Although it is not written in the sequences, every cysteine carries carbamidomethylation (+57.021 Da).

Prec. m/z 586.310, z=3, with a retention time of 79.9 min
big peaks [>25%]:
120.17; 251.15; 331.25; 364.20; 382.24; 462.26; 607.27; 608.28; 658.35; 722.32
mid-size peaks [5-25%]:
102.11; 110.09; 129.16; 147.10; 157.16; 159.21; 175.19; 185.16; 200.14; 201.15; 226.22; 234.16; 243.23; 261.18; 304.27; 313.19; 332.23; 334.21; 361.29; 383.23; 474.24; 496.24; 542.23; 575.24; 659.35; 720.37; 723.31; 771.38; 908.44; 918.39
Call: HLMPQLESVFLMPSK (prob. 0.99)
Theoretical neutral mass: 1755.9052 Da; Cleavages seen: 11 of 14; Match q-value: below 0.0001; Residues the ladder does not order: H1-L2, P4-Q5, S8-V9
Peaks accounted for: 110.09 Imm-H | 120.17 Imm-F | 129.16 y1-H2O | 147.10 y1 | 234.16 y2 | 251.15 b2 | 304.27 b5(2+) | 313.19 y3-H2O | 331.25 y3 | 364.20 b3-H2O | 382.24 b3 | 462.26 y4 | 575.24 y5 | 607.27 b5 | 608.28 b5+i | 720.37 b6 | 722.32 y6 | 723.31 y6+i | 908.44 y8

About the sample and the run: Source species: Salmonella phage SPN3US. Recorded for this sample: material: cells; medium: M9CA medium with glucose. Digestion: trypsin. Spectra were acquired on Orbitrap Fusion Lumos. Expect fragment mass errors of up to 0.5 m/z.